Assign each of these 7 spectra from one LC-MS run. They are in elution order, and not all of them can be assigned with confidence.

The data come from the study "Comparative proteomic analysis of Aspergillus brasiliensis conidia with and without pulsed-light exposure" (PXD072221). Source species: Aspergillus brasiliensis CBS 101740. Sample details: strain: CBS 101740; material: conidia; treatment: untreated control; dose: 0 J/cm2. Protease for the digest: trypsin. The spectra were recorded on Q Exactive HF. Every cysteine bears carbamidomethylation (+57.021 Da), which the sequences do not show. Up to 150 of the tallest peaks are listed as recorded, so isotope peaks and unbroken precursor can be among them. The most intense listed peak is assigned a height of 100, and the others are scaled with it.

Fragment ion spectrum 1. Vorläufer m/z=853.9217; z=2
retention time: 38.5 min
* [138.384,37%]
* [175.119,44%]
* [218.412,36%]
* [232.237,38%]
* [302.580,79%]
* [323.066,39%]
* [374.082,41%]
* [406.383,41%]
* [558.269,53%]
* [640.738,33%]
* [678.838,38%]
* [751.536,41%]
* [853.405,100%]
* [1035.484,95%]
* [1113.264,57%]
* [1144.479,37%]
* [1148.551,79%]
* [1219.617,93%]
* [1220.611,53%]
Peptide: SYVHALNATLCATER picked at isotope +1
Posterior probability: 90%
Could also be: none in contention
Assigned peaks: 1035.484 is y9, 1219.617 is y11, 1148.551 is y10, 558.269 is b5, 1220.611 is y11 isotope, 175.119 is y1, 678.838 is y12++

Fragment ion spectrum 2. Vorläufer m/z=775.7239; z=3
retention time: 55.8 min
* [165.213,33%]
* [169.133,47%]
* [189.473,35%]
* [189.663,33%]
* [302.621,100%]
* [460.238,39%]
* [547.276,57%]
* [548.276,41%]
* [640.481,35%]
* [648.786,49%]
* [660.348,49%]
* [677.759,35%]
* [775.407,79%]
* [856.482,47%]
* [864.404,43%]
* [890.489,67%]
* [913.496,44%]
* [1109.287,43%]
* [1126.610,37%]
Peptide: ALHVNGGFEEGADLGPVISPESK picked at isotope +2
Posterior probability: 40%
Could also be: ALHVN(+0.98)GGFEEGADLGPVISPESK picked at isotope +1, 20%; something else, 40%
Either deamidation, or the instrument picked a heavier isotope.
Assigned peaks for the first candidate: 547.276 is y5, 660.348 is y6, 856.482 is y8, 913.496 is y9, 548.276 is y5 isotope, 460.238 is y4

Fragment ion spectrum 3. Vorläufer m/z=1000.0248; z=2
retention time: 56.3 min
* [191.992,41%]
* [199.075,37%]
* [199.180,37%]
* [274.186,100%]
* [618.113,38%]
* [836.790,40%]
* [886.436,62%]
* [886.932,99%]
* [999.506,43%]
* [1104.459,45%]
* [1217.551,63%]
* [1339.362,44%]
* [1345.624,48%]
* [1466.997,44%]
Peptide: ILPSLEKLQEDEDVDVR picked at isotope +1
Posterior probability: 85%
Could also be: something else, 15%
Assigned peaks: 274.186 is y2, 886.932 is y15++ isotope, 1217.551 is y10, 886.436 is y15++, 1104.459 is y9, 199.180 is a2

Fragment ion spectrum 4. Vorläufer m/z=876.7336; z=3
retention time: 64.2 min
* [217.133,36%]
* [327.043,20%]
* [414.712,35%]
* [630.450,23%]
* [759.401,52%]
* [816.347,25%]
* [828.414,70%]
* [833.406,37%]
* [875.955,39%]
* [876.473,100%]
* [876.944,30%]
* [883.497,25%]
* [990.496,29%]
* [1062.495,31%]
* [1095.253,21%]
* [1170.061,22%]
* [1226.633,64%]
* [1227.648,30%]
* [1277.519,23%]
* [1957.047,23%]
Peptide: GSDPFADEEAGSHTPELQPSLEWK picked at isotope +1
Posterior probability: 60%
Could also be: something else, 40%
Assigned peaks: 1226.633 is y10, 759.401 is y6, 1062.495 is y19++

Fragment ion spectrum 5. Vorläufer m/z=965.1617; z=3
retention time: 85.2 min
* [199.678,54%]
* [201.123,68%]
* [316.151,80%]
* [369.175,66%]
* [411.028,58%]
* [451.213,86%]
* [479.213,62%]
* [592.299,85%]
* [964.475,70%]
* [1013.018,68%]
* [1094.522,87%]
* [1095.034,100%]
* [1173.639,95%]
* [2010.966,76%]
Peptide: ISDYIIYSVEAGVIDKVVEM(+15.99)YGPSTK picked at isotope +1
Posterior probability: 60%
Could also be: something else, 40%
Assigned peaks: 592.299 is b5, 316.151 is b3, 201.123 is b2, 1013.018 is y19++, 479.213 is b4

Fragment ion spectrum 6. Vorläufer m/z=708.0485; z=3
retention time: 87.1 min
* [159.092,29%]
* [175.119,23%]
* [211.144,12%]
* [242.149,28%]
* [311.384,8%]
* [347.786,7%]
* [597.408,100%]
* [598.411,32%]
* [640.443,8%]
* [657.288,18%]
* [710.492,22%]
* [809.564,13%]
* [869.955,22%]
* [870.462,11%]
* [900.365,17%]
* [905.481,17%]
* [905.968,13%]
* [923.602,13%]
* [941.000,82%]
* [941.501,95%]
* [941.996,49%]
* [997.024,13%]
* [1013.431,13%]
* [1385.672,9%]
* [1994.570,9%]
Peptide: LQAASEYDIWNVIPIVIR with a sodium ion in place of a proton (+21.982 Da); the site is not settled
Posterior probability: 90%
Could also be: none in contention
Assigned peaks: 597.408 is y5, 941.501 is y16++ isotope, 941.000 is y16++, 941.996 is y16++ 2nd isotope, 598.411 is y5 isotope, 159.092 is imm. W, 242.149 is b2, 175.119 is y1, 710.492 is y6, 869.955 is y14++, 900.365 is b8, 905.481 is y15++, 809.564 is y7, 923.602 is y8, 211.144 is internal IP, 870.462 is y14++ isotope

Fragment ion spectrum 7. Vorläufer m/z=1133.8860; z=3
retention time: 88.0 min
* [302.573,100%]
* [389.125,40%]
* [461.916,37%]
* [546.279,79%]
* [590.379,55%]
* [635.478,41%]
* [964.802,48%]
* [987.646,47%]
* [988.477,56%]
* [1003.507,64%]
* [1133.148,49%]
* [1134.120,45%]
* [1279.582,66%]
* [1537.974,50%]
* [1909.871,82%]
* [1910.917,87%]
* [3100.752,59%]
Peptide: WLIAGKEDEEGFLPGLFDTGSFEEALGGWAR picked at isotope +2
Posterior probability: 60%
Could also be: something else, 40%
Assigned peaks: 1909.871 is y18, 546.279 is y5, 1279.582 is y12, 988.477 is y9